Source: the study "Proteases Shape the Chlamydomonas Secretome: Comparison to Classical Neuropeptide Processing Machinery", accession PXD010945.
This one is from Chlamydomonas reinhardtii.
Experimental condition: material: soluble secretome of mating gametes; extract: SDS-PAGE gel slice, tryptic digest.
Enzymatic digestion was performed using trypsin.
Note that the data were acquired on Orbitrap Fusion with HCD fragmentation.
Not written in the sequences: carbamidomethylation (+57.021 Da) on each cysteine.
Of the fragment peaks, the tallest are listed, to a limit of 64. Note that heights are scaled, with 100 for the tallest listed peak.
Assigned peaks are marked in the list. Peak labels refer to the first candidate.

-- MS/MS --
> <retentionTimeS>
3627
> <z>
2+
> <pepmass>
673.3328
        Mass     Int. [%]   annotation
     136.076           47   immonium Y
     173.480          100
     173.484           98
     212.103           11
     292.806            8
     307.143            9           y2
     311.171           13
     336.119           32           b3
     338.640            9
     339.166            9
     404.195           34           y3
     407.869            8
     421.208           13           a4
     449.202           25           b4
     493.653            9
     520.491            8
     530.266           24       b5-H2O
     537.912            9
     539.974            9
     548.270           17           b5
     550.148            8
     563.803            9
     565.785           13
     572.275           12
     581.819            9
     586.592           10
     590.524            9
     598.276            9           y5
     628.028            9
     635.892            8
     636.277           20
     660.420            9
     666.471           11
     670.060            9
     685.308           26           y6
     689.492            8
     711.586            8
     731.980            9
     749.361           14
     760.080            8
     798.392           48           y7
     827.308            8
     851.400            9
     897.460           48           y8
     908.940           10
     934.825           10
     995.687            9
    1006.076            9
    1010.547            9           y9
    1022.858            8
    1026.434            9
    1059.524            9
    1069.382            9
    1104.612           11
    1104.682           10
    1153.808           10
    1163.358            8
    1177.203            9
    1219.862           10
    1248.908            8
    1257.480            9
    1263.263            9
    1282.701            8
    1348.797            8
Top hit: N[Deamidated]GYLVISGHPCK
Confidence: confident
Elemental formula: C59H92N16O18S
Precursor error: +1.1 ppm
Cleavages seen: 7 of 11
From protein: Eukaryotic translation initiation factor 5A (CHLRE_02g097400v5, A8I297)
Protein positions: 30-41
Taxon: Chlamydomonas reinhardtii
Neutral mass: 1344.651 Da
Order not fixed by the main ion series: N1-Y3, G8-H9, C11-K12